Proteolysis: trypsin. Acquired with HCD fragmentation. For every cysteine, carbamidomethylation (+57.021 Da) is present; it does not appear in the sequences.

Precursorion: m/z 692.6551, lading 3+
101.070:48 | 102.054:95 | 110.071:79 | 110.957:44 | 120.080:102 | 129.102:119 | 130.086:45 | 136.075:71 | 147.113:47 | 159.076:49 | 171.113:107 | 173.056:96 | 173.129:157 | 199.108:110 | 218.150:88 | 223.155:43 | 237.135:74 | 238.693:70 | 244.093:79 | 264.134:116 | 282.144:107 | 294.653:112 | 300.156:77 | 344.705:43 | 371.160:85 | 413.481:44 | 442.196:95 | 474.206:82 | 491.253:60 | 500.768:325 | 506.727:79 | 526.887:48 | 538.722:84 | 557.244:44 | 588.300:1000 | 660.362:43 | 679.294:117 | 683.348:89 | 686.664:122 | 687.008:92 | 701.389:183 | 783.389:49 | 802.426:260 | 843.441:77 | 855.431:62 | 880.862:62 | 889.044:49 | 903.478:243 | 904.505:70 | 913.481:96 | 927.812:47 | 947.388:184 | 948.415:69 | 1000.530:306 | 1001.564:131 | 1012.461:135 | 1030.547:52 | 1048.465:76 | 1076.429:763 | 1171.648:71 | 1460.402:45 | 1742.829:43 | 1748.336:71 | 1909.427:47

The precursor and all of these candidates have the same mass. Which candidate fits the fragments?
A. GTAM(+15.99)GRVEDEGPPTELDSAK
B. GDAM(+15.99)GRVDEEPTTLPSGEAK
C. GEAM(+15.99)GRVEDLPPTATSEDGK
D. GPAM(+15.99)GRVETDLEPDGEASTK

(B)

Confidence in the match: 99%
Annotated peaks: 588.300 = y6; 1076.429 = b10; 500.768 = y10^2; 1000.530 = y10; 802.426 = y8; 903.478 = y9; 947.388 = b9; 701.389 = y7; 129.102 = y1-H2O; 679.294 = b13-H2O^2; 294.653 = y6^2; 199.108 = internal PT; 171.113 = internal PT-CO; 282.144 = internal PTT-H2O; 173.056 = b2; 442.196 = internal PSGEA; 102.054 = imm. E; 218.150 = y2; 538.722 = b10^2; 244.093 = b3; 300.156 = internal PTT; 147.113 = y1; 130.086 = y1-NH3